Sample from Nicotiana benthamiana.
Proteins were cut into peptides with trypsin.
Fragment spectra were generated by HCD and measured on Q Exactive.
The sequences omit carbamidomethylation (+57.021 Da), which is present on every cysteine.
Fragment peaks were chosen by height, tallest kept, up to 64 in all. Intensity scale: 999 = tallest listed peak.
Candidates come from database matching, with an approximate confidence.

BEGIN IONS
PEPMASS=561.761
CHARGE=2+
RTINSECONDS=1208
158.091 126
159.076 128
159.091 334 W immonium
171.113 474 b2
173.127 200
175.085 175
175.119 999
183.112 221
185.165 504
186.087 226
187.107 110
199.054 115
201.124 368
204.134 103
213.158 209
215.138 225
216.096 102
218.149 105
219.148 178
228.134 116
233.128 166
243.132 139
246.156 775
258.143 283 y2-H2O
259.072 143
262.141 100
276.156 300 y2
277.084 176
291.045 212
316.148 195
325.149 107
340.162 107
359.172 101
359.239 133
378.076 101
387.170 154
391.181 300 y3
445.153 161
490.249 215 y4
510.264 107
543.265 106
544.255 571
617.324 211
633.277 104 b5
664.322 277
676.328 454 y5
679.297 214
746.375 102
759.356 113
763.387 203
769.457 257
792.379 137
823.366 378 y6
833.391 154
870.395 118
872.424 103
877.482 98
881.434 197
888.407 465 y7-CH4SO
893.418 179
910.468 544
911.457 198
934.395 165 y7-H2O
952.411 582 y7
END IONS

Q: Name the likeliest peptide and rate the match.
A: {"AVEM(ox)WVDEK": "99%"}

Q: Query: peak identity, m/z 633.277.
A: mz=633.277; ion=b5; description=the first 5 residues (AVEMW), charge 1+

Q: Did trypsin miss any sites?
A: None present.

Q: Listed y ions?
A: y2, y3, y4, y5, y6 and y7.

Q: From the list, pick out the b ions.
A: b2 and b5.